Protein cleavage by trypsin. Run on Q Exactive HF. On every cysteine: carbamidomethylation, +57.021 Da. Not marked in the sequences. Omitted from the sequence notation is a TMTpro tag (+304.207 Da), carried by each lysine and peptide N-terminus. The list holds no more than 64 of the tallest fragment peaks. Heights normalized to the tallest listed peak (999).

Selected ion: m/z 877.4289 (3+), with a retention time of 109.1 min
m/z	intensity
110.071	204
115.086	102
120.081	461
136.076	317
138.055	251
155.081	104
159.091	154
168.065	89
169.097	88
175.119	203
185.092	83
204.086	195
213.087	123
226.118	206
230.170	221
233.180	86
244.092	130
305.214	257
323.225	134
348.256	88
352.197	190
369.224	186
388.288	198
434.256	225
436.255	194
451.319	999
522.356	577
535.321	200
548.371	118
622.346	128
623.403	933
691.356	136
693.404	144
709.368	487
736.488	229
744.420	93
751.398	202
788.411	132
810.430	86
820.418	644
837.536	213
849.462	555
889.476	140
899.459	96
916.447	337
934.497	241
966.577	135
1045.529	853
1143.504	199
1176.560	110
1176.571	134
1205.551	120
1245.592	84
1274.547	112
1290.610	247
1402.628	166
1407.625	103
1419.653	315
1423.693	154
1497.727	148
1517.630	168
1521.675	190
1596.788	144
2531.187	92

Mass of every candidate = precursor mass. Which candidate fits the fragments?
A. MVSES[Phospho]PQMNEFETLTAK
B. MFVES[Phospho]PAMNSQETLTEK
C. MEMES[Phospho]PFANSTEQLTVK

Pick A, MVSES[Phospho]PQMNEFETLTAK. Matching b and y ions: 12 for A, 2 for B and 2 for C.

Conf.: very strong
Interpreted peaks: 451.32 -> y1, 623.40 -> y3, 1045.53 -> b7-H3PO4, 820.42 -> b5-H3PO4, 522.36 -> y2, 120.08 -> imm. F, 1419.65 -> b10-H3PO4, 305.21 -> tag ion, 1290.61 -> b9-H3PO4, 736.49 -> y4, 837.54 -> y5, 226.12 -> internal-PQ, 751.40 -> b4, 535.32 -> b2, 1143.50 -> b7, 436.26 -> b1, 1517.63 -> b10, 966.58 -> y6, 1176.57 -> b8-H3PO4, 244.09 -> internal-NE, 1274.55 -> b8